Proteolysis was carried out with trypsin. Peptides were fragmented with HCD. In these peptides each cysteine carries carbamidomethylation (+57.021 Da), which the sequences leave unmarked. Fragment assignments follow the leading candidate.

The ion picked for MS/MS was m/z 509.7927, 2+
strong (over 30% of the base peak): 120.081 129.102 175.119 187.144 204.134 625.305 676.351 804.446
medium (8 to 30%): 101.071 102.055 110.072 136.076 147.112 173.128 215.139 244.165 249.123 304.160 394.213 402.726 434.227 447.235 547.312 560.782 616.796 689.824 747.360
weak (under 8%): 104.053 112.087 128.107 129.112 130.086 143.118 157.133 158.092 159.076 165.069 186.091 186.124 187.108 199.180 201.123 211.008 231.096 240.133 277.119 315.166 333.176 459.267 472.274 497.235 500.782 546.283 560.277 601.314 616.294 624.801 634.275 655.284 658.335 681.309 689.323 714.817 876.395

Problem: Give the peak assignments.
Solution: 102.055 = imm(E), 129.102 = y1-H2O, 130.086 = y1-NH3, 147.112 = y1, 186.124 = y2-H2O, 187.108 = y2-NH3, 187.144 = a2, 204.134 = y2, 215.139 = b2, 315.166 = y3-H2O, 333.176 = y3, 394.213 = y7-NH3++, 402.726 = y7++, 434.227 = y4, 459.267 = y8++, 472.274 = b4, 500.782 = precursor-H2O++, 547.312 = y5, 658.335 = y6-H2O, 676.351 = y6, 804.446 = y7

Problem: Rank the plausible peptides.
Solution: TLKEITEGK
How sure: high